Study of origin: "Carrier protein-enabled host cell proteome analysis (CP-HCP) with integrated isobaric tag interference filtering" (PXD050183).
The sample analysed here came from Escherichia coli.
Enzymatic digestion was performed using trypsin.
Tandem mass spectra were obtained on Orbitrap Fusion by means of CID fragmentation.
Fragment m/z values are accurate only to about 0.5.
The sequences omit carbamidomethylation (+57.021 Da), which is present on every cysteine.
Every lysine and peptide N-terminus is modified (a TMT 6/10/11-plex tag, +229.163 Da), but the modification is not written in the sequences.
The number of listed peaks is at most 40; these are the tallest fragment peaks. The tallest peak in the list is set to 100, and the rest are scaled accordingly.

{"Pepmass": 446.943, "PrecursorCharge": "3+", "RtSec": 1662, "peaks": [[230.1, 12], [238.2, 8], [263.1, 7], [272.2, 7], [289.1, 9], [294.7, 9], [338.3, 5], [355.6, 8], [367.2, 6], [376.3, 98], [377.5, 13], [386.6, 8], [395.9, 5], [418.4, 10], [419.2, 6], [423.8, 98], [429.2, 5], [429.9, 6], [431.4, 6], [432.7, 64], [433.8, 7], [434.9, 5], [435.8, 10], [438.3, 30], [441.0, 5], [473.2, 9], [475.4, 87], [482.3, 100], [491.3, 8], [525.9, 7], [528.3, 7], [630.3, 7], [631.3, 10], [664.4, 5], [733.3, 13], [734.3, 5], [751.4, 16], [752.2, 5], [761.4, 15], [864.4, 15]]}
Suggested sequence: FSEASLVK
Reliability: confident, 99%
Elemental formula: C56[13C]8H105N11[15N]2O17; Calculated mass: 1337.7960 Da; Backbone bonds with an ion: 5 of 7; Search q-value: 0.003; Protein: DNA topoisomerase 1 (topA, P06612); Protein's organism: Escherichia coli
Fragment assignments: 238.2: y2^2+, 294.7: y3^2+, 338.3: y4^2+, 367.2: b5-18^2+, 376.3: y1, 377.5: y1 isotope, 423.8: b6-18^2+, 429.2: y6-18^2+, 432.7: b6^2+, 438.3: y6^2+, 441.0: p-18^3+, 475.4: y2, 664.4: b4, 733.3: b5-18, 734.3: b5-18 isotope, 751.4: b5, 752.2: b5 isotope, 864.4: b6